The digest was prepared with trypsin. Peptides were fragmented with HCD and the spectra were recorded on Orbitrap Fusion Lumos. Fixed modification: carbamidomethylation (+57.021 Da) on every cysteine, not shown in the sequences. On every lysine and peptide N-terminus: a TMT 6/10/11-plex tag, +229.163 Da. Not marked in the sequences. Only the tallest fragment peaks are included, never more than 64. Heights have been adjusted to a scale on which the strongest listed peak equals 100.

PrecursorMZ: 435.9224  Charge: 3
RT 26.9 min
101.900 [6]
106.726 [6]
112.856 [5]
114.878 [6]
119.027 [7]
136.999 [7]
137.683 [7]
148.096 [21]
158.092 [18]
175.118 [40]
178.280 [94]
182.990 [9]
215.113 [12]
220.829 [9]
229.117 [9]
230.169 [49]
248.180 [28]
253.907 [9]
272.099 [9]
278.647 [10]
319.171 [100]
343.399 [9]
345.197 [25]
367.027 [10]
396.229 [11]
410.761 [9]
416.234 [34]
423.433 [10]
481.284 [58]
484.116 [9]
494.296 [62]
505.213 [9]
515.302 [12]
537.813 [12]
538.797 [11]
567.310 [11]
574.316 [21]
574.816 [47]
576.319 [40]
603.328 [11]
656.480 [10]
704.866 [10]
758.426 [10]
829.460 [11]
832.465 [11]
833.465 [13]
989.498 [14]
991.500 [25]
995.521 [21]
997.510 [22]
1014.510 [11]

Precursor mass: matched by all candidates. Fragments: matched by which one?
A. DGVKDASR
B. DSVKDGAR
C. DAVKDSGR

Best fit: C

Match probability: 99%
Annotated peaks: {"y1-17": 158.09, "y1": 175.12, "y2-17": 215.11, "cleaved tag": 230.17, "y3": 319.17, "b1": 345.20, "y5^2": 396.23, "b2": 416.23, "y7^2": 481.28, "b5^2": 494.30, "b3": 515.30, "b6^2": 537.81}